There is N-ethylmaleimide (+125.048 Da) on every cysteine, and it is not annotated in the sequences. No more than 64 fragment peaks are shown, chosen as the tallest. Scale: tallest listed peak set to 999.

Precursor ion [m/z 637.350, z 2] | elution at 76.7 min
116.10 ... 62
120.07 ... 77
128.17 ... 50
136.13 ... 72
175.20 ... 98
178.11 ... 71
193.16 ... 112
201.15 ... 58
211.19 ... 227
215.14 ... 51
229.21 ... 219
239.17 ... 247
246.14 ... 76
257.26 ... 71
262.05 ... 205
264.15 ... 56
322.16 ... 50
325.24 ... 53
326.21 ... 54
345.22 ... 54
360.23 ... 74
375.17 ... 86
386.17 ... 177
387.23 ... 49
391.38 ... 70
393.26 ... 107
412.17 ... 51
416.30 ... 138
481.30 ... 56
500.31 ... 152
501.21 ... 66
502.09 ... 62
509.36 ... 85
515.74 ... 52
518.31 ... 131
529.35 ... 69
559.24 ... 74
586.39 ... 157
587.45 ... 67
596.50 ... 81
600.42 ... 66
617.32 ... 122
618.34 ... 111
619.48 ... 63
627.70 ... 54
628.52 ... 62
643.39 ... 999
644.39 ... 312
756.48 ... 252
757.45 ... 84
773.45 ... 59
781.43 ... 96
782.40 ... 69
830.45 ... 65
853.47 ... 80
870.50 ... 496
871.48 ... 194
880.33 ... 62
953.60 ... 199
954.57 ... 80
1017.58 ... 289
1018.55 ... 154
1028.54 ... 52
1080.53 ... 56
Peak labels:
175.20	y1
246.14	y2
345.22	y3
416.30	y4
529.35	y5
586.39	y6
643.39	y7
756.48	y8
870.50	y9
1017.58	y10
509.36	y10(2+)
257.26	b2
518.31	b4
1028.54	b10
853.47	y9-17
239.17	b2-18
386.17	b3-18
500.31	b4-18
116.10	a1
229.21	a2
830.45	a8
628.52	parent-18(2+)
587.45	y6 M+1
644.39	y7 M+1
757.45	y8 M+1
871.48	y9 M+1
1018.55	y10 M+1
Proposed sequence: [+42.0106]-TLM[+15.9949]NLGGLAVAR [55%]
Neutral mass: 1272.685 Da

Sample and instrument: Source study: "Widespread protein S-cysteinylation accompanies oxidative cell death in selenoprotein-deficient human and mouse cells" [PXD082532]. The study covers Homo sapiens and Mus musculus. Sample details: extract: in-gel tryptic digest. The proteins had been digested by trypsin. The mass spectrometer used was Orbitrap Fusion Lumos, with HCD as the fragmentation method. The fragment scans are low resolution (about ±0.5 m/z).